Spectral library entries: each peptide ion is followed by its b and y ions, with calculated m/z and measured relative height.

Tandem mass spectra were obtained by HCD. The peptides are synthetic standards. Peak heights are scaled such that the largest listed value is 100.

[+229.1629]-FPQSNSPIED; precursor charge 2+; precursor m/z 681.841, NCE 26
134.045	2	y1+
263.087	10	y2+
377.239	11	b1+
473.224	28	y4+
560.256	7	y5+
602.350	10	b3+
689.382	5	b4+
803.425	21	b5+
890.457	100	b6+
986.443	2	y9+
1100.594	46	b8+

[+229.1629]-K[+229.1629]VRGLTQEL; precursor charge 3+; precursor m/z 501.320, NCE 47
132.102	100	y1+
294.218	22	b1++
343.752	20	b2++
421.802	20	b3++
450.313	23	b4++
506.855	23	b5++
557.379	49	b6++
587.428	11	b1+
621.408	17	b7++
686.497	5	b2+

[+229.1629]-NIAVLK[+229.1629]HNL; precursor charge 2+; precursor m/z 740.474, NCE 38
246.145	1	y2+
344.213	19	b1+
383.204	6	y3+
457.297	12	b2+
512.329	1	y7++
528.334	16	b3+
549.376	12	b6++
617.905	10	b7++
627.403	15	b4+
674.927	10	b8++
740.462	100	y4+
853.546	7	y5+
952.614	3	y6+
1023.651	6	y7+
1097.745	1	b6+
1136.735	2	y8+

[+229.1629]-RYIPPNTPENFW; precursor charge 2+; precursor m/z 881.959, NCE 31
205.097	8	y1+
352.166	9	y2+
386.271	14	b1+
485.787	5	b6++
536.311	16	b7++
549.335	17	b2+
649.359	41	b9++
662.419	94	b3+
692.304	17	y5+
706.380	100	b10++
759.471	8	b4+
779.914	52	b11++
970.567	22	b6+
1004.447	9	y8+
1071.615	35	b7+
1101.500	84	y9+
1297.710	14	b9+
1411.753	15	b10+
1558.822	7	b11+